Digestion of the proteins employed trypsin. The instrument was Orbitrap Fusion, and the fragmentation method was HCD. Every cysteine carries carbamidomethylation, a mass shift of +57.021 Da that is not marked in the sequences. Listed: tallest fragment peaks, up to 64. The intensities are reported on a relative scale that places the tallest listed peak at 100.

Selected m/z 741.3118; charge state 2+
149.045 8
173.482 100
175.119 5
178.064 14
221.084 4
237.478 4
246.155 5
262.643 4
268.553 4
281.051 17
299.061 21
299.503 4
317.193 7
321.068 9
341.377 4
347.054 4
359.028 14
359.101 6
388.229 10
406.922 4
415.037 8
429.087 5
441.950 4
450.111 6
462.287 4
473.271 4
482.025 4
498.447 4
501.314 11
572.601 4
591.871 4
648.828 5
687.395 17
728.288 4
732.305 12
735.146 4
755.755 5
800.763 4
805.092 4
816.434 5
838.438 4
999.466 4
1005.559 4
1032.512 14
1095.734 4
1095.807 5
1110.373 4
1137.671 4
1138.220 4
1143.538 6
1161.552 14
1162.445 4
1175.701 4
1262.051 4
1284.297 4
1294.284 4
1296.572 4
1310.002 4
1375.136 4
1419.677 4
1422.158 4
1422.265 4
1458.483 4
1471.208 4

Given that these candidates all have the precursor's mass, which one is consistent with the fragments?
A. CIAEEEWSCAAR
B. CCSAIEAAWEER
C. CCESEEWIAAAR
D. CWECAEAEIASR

Option C. Counting the matched b and y ions gives 3 for A, 3 for B, 11 for C and 1 for D.

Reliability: 99%
Fragment annotation:
687.395	y6
1161.552	y10
1032.512	y9
732.305	precursor-H2O²⁺
501.314	y5
388.229	y4
321.068	b2
317.193	y3
1143.538	y10-H2O
450.111	b3
175.119	y1
816.434	y7
246.155	y2